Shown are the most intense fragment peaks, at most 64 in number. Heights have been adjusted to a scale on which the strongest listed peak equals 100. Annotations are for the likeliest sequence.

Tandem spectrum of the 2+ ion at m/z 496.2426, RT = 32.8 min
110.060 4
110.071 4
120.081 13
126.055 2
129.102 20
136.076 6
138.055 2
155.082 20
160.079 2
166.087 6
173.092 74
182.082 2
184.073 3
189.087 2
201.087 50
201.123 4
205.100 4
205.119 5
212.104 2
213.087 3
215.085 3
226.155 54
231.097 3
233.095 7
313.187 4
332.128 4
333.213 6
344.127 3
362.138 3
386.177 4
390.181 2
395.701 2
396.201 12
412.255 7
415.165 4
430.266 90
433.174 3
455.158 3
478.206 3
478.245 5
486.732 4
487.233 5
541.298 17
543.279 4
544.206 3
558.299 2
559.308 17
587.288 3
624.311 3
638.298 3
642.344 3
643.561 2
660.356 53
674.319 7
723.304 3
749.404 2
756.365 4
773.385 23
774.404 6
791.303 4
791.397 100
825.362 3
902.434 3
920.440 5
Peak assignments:
| m/z | ion |
|---|---|
| 173.092 | a_2+ |
| 201.087 | b_2+ |
| 205.100 | internal MT-CO |
| 205.119 | y_2+ |
| 213.087 | internal TE-H2O |
| 215.085 | internal MT-H2O |
| 226.155 | internal PK |
| 231.097 | internal TE |
| 233.095 | internal MT |
| 313.187 | internal PKS |
| 332.128 | b_3+ |
| 333.213 | y_3+ |
| 344.127 | internal EMT-H2O |
| 362.138 | internal EMT |
| 396.201 | y_7++ |
| 412.255 | y_4-H2O+ |
| 415.165 | b_4-H2O+ |
| 430.266 | y_4+ |
| 433.174 | b_4+ |
| 487.233 | prec-H2O++ |
| 541.298 | y_5-H2O+ |
| 544.206 | b_5-H2O+ |
| 559.308 | y_5+ |
| 642.344 | y_6-H2O+ |
| 660.356 | y_6+ |
| 773.385 | y_7-H2O+ |
| 791.397 | y_7+ |
| 902.434 | y_8-H2O+ |
| 920.440 | y_8+ |
Plausible peptides: {"AEMTEPKSV": "99%"}
PTMs: none
Molecular formula: C41H70N10O16S
Calculated monoisotopic mass: 990.4692 Da
Backbone bonds with an ion: 7 of 8
Protein: ATP-binding cassette sub-family G member 1 (ABCG1, P45844)
Species: Homo sapiens
Neutral mass: 990.471 Da
Stretches of unproven order: S8-V9

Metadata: The specimen is from Homo sapiens. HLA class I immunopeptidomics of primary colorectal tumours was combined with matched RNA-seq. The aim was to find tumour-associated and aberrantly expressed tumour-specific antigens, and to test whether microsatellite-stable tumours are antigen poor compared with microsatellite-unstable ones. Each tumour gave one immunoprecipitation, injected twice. Recorded for this sample: material: primary tumor tissue (colon); clinical group: colorectal signet ring cell carcinoma; extract: HLA class I peptides (W6/32 immunoprecipitation). Digestion: none; peptides measured without protease treatment. Instrument | Orbitrap Ascend.